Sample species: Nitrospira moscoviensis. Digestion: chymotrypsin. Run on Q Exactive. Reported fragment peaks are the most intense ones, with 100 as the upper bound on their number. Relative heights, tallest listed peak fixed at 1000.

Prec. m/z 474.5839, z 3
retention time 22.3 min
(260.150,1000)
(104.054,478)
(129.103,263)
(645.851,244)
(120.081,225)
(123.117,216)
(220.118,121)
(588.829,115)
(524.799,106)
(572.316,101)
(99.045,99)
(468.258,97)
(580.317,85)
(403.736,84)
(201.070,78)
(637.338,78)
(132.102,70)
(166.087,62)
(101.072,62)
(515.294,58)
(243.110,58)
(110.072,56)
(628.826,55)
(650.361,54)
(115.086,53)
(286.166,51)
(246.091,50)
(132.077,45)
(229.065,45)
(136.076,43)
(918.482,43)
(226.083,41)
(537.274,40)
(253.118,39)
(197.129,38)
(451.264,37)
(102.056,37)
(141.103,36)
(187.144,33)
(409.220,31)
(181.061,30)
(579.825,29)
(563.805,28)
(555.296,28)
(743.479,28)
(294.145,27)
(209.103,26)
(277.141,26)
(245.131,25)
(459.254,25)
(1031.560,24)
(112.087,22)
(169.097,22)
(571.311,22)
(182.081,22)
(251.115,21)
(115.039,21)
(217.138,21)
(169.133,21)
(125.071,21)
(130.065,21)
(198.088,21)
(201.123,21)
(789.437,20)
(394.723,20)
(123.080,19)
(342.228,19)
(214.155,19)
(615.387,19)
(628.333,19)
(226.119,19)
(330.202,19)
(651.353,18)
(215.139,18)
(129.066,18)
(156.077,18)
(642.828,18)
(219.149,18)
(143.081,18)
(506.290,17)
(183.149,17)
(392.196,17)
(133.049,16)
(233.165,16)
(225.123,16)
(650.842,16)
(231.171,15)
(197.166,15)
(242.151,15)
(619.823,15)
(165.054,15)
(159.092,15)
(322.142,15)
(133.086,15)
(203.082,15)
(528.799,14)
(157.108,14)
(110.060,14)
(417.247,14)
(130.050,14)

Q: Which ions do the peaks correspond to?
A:
166.087: y_1
253.118: y_2
409.220: y_3
537.274: y_4
650.361: y_5
403.736: y_6(2+)
468.258: y_7(2+)
524.799: y_8(2+)
588.829: y_9(2+)
645.851: y_10(2+)
246.091: b_2
628.826: b_10(2+)
392.196: y_3-NH3
789.437: y_6-NH3
918.482: y_7-NH3
459.254: y_7-H2O(2+)
1031.560: y_8-NH3
579.825: y_9-H2O(2+)
580.317: y_9-NH3(2+)
637.338: y_10-NH3(2+)
229.065: b_2-NH3
619.823: b_10-H2O(2+)
101.072: imm Q
102.056: imm E
104.054: imm M
112.087: imm R-NH3
120.081: imm F

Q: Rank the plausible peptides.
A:
1. MNQLERIQRSF [0.99]

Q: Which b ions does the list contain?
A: b2 and b10.

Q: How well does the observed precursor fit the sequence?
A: Since the calculated m/z is 474.5821, the error works out to +3.8 ppm.

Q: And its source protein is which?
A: Large ribosomal subunit protein bL19 (rplS, A0A0K2GG95), residues 1 to 11.